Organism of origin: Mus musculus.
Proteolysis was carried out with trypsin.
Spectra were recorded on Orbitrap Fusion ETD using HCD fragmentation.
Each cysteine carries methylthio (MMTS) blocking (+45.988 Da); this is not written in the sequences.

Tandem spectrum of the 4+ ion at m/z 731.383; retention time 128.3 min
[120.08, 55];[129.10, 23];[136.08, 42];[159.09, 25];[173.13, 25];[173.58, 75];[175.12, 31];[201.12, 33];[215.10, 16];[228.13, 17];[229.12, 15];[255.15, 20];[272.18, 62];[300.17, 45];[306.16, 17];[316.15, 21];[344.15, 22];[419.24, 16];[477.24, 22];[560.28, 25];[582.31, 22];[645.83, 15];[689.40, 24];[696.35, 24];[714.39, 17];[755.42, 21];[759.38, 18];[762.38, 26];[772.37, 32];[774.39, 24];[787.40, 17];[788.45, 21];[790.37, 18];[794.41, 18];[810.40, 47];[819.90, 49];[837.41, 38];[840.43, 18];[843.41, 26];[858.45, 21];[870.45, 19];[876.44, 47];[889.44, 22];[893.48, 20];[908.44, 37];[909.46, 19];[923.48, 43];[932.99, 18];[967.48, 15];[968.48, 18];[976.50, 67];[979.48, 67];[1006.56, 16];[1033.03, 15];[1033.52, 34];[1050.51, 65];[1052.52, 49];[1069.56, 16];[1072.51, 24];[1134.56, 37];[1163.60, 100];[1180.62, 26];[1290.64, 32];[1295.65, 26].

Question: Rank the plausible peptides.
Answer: VDTMIVQAISLLDDLDKELNNYIMR
Match confidence: very strong, 99%

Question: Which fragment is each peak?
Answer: Y immonium = 136.08 | int IS-CO = 173.13 | y(1)+ = 175.12 | int IS = 201.12 | b(2)+ = 215.10 | int VQ = 228.13 | int LD = 229.12 | y(2)+ = 306.16 | b(3)+ = 316.15 | int LDD = 344.15 | y(3)+ = 419.24 | b(5)+ = 560.28 | y(4)+ = 582.31 | y(5)+ = 696.35 | y(12)++ = 762.38 | b(7)+ = 787.40 | y(6)+ = 810.40 | y(13)++ = 819.90 | b(8)-H2O+ = 840.43 | b(8)+ = 858.45 | y(14)++ = 876.44 | y(7)+ = 923.48 | y(15)++ = 932.99 | y(16)-H2O++ = 967.48 | y(16)++ = 976.50 | y(17)++ = 1033.03 | y(17)++ M+1 = 1033.52 | y(8)+ = 1052.52 | y(9)-NH3+ = 1163.60 | y(9)+ = 1180.62 | y(10)+ = 1295.65